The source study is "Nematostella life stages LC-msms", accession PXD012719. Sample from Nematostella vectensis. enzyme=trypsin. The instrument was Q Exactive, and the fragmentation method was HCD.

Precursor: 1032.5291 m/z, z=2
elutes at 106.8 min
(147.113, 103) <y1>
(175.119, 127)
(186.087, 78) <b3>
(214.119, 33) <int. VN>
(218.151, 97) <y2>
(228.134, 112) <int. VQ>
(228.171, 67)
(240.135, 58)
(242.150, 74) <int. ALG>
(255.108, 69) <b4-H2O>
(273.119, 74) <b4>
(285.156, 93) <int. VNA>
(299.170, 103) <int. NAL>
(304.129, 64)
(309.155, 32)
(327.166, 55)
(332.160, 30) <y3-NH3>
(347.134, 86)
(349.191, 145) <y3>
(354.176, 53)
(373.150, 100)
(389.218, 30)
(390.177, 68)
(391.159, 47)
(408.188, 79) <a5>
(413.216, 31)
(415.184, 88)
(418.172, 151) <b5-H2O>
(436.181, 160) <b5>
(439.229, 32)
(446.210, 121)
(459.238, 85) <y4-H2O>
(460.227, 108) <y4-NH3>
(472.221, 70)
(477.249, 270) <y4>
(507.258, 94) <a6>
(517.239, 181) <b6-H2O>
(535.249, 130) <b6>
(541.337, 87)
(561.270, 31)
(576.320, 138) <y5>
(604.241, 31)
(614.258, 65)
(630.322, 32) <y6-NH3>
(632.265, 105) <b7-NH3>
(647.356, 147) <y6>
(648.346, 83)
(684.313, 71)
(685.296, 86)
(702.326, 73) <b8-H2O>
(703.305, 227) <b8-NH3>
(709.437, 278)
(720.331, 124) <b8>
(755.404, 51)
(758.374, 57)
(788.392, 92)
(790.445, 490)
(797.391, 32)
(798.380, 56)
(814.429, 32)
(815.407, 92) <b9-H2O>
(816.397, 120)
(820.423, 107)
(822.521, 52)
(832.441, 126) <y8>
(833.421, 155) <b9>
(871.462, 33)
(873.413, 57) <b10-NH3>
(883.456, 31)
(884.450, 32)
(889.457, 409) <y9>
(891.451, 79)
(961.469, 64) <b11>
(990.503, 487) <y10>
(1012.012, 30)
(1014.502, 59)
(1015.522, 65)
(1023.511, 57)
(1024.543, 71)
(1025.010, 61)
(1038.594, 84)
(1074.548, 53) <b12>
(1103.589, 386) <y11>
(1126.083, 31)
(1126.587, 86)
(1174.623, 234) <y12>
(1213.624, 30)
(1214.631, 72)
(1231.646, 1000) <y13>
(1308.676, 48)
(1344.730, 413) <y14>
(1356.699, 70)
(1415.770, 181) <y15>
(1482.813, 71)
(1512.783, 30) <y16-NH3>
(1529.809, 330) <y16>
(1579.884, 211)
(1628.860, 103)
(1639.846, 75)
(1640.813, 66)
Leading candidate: GGASYVNALGALTGGQAVQMAK
How sure: 99%
PTMs: none | Intensity explained: 62% | Cleavages seen: 18 of 21 | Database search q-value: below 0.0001 | Precursor neutral mass: 2063.044 Da